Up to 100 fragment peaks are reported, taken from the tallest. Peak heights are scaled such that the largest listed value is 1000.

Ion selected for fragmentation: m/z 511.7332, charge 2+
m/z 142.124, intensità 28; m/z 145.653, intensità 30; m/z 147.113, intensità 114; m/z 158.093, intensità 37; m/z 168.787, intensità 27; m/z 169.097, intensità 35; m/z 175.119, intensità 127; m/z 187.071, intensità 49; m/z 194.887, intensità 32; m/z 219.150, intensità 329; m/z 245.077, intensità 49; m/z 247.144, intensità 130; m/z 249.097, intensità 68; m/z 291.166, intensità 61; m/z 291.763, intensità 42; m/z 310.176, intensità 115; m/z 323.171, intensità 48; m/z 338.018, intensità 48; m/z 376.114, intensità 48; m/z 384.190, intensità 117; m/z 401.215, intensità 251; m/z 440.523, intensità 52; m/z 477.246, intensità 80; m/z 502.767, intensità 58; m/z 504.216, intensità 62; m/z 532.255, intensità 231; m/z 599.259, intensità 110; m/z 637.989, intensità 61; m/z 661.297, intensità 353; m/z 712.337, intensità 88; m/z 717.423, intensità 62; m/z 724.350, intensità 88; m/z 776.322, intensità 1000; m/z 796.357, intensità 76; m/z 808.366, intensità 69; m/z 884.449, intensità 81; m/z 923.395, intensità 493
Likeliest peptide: VFDEMPER
Reliability: high, 99%
Theoretical neutral mass: 1021.4539 Da | Explained intensity: 67% | Neutral mass: 1021.452 Da | Stretches of unproven order: P6-E7
Annotated peaks: y1+ (175.119), y3+ (401.215), y4+ (532.255), y5+ (661.297), y6+ (776.322), y7+ (923.395), b2+ (247.144), y1-NH3+ (158.093), y3-NH3+ (384.190), a2+ (219.150), int(DE) (245.077), int(DEM) (376.114)

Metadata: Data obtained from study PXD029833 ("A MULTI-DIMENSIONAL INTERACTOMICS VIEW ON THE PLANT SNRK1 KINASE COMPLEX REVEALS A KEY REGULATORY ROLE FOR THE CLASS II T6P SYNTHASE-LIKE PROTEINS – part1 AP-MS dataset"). Organism: Arabidopsis thaliana. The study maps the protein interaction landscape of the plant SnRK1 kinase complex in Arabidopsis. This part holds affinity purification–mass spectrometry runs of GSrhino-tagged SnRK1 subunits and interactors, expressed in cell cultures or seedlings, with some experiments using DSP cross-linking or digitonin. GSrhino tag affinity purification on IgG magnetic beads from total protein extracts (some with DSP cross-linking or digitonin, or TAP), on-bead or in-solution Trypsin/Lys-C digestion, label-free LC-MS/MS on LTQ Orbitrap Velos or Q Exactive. Protein cleavage by trypsin.